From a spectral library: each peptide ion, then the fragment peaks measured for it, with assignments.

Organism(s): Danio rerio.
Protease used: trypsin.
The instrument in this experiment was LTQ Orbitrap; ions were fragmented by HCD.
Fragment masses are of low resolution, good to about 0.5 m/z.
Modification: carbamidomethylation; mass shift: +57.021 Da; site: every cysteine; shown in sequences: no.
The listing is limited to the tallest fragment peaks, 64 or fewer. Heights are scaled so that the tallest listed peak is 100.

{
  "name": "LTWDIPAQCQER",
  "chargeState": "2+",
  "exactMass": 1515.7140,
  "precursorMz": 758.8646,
  "mz": [129.2, 136.1, 149.1, 159.0, 175.0, 187.2, 215.2, 221.1, 225.1, 239.1, 281.1, 299.1, 300.1, 302.1, 341.2, 355.1, 356.1, 358.8, 403.2, 415.2, 416.1, 429.1, 444.6, 488.4, 503.3, 516.2, 543.0, 569.5, 584.4, 595.4, 611.2, 631.0, 659.1, 670.3, 671.4, 672.3, 720.4, 740.9, 750.3, 791.4, 804.0, 854.8, 875.3, 888.4, 889.3, 890.3, 904.2, 944.5, 945.5, 976.0, 979.3, 986.2, 1001.4, 1009.5, 1010.3, 1040.6, 1059.9, 1083.6, 1116.6, 1117.6, 1135.7, 1140.9, 1190.0, 1290.7],
  "intensity": [7, 8, 6, 7, 5, 7, 11, 6, 6, 7, 14, 17, 10, 11, 6, 10, 6, 13, 10, 13, 8, 5, 8, 5, 7, 24, 6, 5, 7, 6, 6, 7, 6, 8, 18, 11, 6, 6, 6, 7, 4, 5, 4, 100, 27, 4, 4, 5, 6, 5, 4, 4, 9, 3, 3, 3, 3, 3, 11, 3, 3, 3, 3, 3],
  "ion": ["", "", "", "Imm-W", "y1", "a2", "b2", "", "", "", "", "", "", "", "", "", "", "", "", "y3-NH3", "", "", "y7(2+)", "a4", "", "b4", "", "", "", "", "b5-H2O", "", "", "", "", "", "y5", "", "", "y6", "", "", "", "y7", "y7 isotope", "", "", "", "", "", "", "", "y8", "", "", "", "", "", "y9", "y9 isotope", "", "", "", ""]
}
Estimated confidence: firm, 99%

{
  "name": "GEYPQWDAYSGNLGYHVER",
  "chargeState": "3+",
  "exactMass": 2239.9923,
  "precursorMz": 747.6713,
  "mz": [136.2, 137.1, 159.0, 175.3, 181.1, 187.2, 226.2, 227.2, 271.3, 275.1, 292.0, 299.1, 304.2, 315.1, 332.1, 350.2, 367.2, 373.1, 403.2, 412.2, 416.4, 438.1, 469.4, 477.6, 505.1, 527.2, 540.3, 566.5, 598.0, 599.2, 625.6, 626.4, 631.7, 647.4, 683.7, 686.1, 738.8, 741.0, 760.4, 761.4, 825.6, 826.5, 834.5, 873.6, 889.7, 898.3, 928.8, 946.7, 947.5, 975.1, 993.5, 998.0, 1020.5, 1044.5, 1045.5, 1131.6, 1132.6, 1134.4, 1135.5, 1294.7, 1342.7, 1365.7, 1481.7, 1668.0],
  "intensity": [100, 13, 10, 12, 12, 14, 29, 6, 9, 12, 8, 6, 10, 7, 7, 6, 9, 8, 9, 11, 6, 6, 6, 6, 9, 8, 17, 12, 14, 9, 13, 10, 65, 10, 10, 20, 27, 12, 30, 20, 46, 63, 43, 9, 12, 12, 9, 34, 24, 16, 7, 6, 6, 12, 13, 23, 16, 7, 9, 6, 5, 9, 6, 6],
  "ion": ["Imm-Y", "", "", "", "", "b2", "", "", "", "", "", "", "y2", "", "b3-H2O", "b3", "", "", "y3", "", "", "", "", "", "", "", "y4", "y10(2+)", "", "", "", "", "y16(3+)", "", "y12(2+)", "", "", "y13(2+)", "y6", "", "", "", "", "y7", "", "y15(2+)", "", "y16(2+)", "b8", "", "", "", "", "y9", "", "y10", "y10 isotope", "", "", "y11", "", "y12", "b13", ""]
}
Estimated confidence: firm, 99%

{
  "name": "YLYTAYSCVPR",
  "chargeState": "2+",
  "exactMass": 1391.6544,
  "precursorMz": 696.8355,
  "mz": [129.1, 130.2, 136.0, 147.2, 173.2, 175.2, 249.2, 262.2, 265.1, 272.3, 277.2, 288.3, 304.2, 305.2, 311.2, 318.1, 322.2, 375.2, 407.3, 426.1, 427.2, 431.2, 436.3, 484.3, 506.2, 527.8, 531.4, 538.2, 539.2, 550.0, 618.3, 670.2, 679.4, 687.9, 753.3, 763.4, 769.4, 781.4, 782.3, 793.5, 806.6, 834.2, 852.4, 853.4, 869.6, 870.5, 908.5, 947.4, 953.4, 954.4, 967.5, 968.5, 1037.7, 1054.5, 1087.4, 1098.5, 1104.5, 1105.5, 1107.7, 1108.6, 1116.4, 1117.5, 1229.5, 1230.6],
  "intensity": [10, 6, 89, 11, 5, 15, 86, 20, 18, 20, 46, 39, 18, 13, 18, 11, 14, 13, 8, 17, 7, 9, 6, 24, 8, 14, 13, 8, 14, 16, 34, 15, 12, 36, 4, 5, 7, 76, 12, 6, 4, 5, 62, 14, 4, 7, 6, 7, 74, 20, 42, 14, 4, 13, 9, 7, 14, 15, 5, 8, 100, 41, 4, 7],
  "ion": ["", "", "", "", "", "y1", "a2", "", "", "y2", "b2", "", "", "", "", "", "", "", "", "", "", "", "", "", "", "", "y4", "", "", "y9-H2O(2+)", "y5", "", "", "p-H2O(2+)", "", "y6-H2O", "", "y6", "y6 isotope", "", "", "", "y7", "y7 isotope", "", "", "", "", "y8", "y8 isotope", "", "", "", "", "", "y9-H2O", "", "", "", "", "y9", "y9 isotope", "y10", ""]
}
Estimated confidence: firm, 99%

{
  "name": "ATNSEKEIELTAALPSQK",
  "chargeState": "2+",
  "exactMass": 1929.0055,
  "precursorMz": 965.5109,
  "mz": [129.2, 233.2, 258.1, 295.2, 313.2, 331.2, 362.3, 372.2, 374.2, 389.3, 441.3, 442.2, 458.0, 459.2, 460.3, 486.3, 503.2, 572.4, 573.2, 595.6, 609.1, 613.1, 631.1, 635.3, 643.3, 649.1, 714.4, 715.4, 716.4, 742.4, 760.4, 761.3, 815.4, 816.5, 827.2, 873.5, 874.5, 879.9, 928.5, 957.0, 986.5, 1002.5, 1010.5, 1057.7, 1058.6, 1059.7, 1099.7, 1116.5, 1170.8, 1171.6, 1216.8, 1217.7, 1287.6, 1299.6, 1300.6, 1301.8, 1358.7, 1359.6, 1428.8, 1454.8, 1471.8, 1472.7, 1473.7, 1543.7],
  "intensity": [5, 8, 8, 5, 5, 5, 5, 6, 4, 4, 8, 10, 8, 100, 30, 9, 7, 12, 4, 5, 8, 6, 5, 9, 11, 5, 12, 10, 6, 5, 17, 11, 13, 10, 6, 15, 5, 10, 10, 38, 7, 9, 12, 9, 11, 7, 6, 5, 8, 13, 6, 5, 5, 17, 16, 7, 10, 14, 18, 6, 10, 16, 5, 6],
  "ion": ["y1-H2O", "", "y2-NH3", "", "", "", "y3", "", "b4", "", "y4-H2O", "y4-NH3", "", "y4", "y4 isotope", "b5-NH3", "b5", "y5", "", "", "", "b6-H2O", "", "", "y6", "", "y7", "", "", "b7-H2O", "b7", "b7 isotope", "y8", "", "", "b8", "b8 isotope", "y16(2+)", "y9", "p-H2O(2+)", "", "b9", "", "y10", "", "", "", "", "y11", "", "b11", "b11 isotope", "b12", "y12", "y12 isotope", "", "b13", "", "", "b14-NH3", "b14", "", "", ""]
}
Estimated confidence: firm, 99%

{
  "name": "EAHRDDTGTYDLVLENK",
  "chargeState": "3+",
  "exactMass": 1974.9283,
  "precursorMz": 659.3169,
  "mz": [129.1, 136.0, 147.1, 170.1, 171.1, 185.2, 201.2, 218.1, 229.1, 243.3, 261.2, 262.2, 338.3, 339.2, 357.2, 358.2, 362.8, 390.1, 432.7, 441.8, 469.8, 474.3, 483.1, 492.3, 503.3, 525.4, 531.4, 571.8, 582.3, 583.3, 602.3, 622.4, 631.3, 637.8, 653.4, 715.4, 716.5, 737.2, 753.4, 764.1, 765.2, 810.6, 820.1, 830.5, 831.5, 864.1, 882.3, 927.5, 944.4, 965.4, 983.5, 993.5, 994.5, 1004.6, 1055.4, 1056.4, 1061.4, 1071.6, 1072.5, 1197.7, 1213.5, 1243.6, 1261.4, 1262.5],
  "intensity": [50, 65, 36, 18, 21, 15, 26, 20, 22, 21, 42, 19, 64, 24, 22, 29, 19, 23, 39, 26, 32, 26, 42, 60, 55, 20, 25, 19, 33, 19, 81, 99, 100, 53, 65, 58, 26, 17, 14, 20, 17, 25, 26, 73, 21, 28, 24, 30, 16, 23, 23, 41, 23, 12, 24, 15, 12, 12, 22, 9, 8, 7, 21, 10],
  "ion": ["y1-H2O", "Imm-Y", "y1", "b3(2+)", "", "", "b2", "", "", "", "y2", "", "b3", "", "", "y6(2+)", "b6(2+)", "y3", "b8-H2O(2+)", "b8(2+)", "", "", "", "b9(2+)", "y4", "", "", "", "", "", "y5", "b11-H2O(2+)", "b11(2+)", "", "p-H2O(3+)", "y6", "y6 isotope", "b13(2+)", "", "", "", "", "y14(2+)", "y7", "y7 isotope", "", "b8", "", "", "b9-H2O", "b9", "y8", "y8 isotope", "", "", "", "", "", "", "", "", "b11-H2O", "b11", "b11 isotope"]
}
Estimated confidence: firm, 99%